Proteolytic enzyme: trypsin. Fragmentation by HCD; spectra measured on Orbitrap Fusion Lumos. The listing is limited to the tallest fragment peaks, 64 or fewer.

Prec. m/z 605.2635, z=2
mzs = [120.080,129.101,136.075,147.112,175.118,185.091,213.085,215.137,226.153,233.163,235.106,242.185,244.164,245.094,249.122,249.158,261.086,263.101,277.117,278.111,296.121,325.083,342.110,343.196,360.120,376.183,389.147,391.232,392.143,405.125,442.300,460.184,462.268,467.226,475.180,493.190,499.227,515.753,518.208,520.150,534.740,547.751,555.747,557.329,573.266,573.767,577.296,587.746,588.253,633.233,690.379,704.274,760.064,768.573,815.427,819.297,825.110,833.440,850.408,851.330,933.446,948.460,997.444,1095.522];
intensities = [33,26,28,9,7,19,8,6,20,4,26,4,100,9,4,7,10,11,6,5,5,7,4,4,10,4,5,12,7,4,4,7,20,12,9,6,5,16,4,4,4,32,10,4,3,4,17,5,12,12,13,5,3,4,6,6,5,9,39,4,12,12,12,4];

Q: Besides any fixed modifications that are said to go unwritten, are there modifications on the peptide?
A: Yes, the peptide bears oxidation on M3 and carbamidomethylation on C4.

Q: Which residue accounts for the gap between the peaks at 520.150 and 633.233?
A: The match is leucine or isoleucine (L/I): gap 113.083, residue mass 113.084.

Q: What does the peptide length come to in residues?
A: Length: 10 residues.

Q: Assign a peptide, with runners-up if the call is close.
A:
1. DPM[+15.9949]C[+57.0215]LDAFPK | 0.99

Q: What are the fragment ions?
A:
* 120.080 = Imm-F
* 129.101 = y1-H2O
* 147.112 = y1
* 185.091 = a2
* 213.085 = b2
* 226.153 = y2-H2O
* 244.164 = y2
* 245.094 = int. PM[+15.9949]
* 296.121 = b3-CH4SO
* 342.110 = b3-H2O
* 360.120 = b3
* 389.147 = int. C[+57.0215]LD
* 391.232 = y3
* 405.125 = int. PM[+15.9949]C[+57.0215]
* 460.184 = int. C[+57.0215]LDA
* 462.268 = y4
* 467.226 = y8-CH4SO^2
* 499.227 = y8^2
* 515.753 = y9-CH4SO^2
* 518.208 = int. PM[+15.9949]C[+57.0215]L
* 520.150 = b4
* 547.751 = y9^2
* 573.266 = precursor-CH4SO^2
* 573.767 = precursor-CH4SO^2 isotope
* 577.296 = y5
* 633.233 = b5
* 690.379 = y6
* 704.274 = int. PM[+15.9949]C[+57.0215]LDA
* 819.297 = b7
* 850.408 = y7
* 933.446 = y8-CH4SO
* 997.444 = y8

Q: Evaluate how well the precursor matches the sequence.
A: The deviation from the calculated m/z of 605.2676 is -6.7 ppm.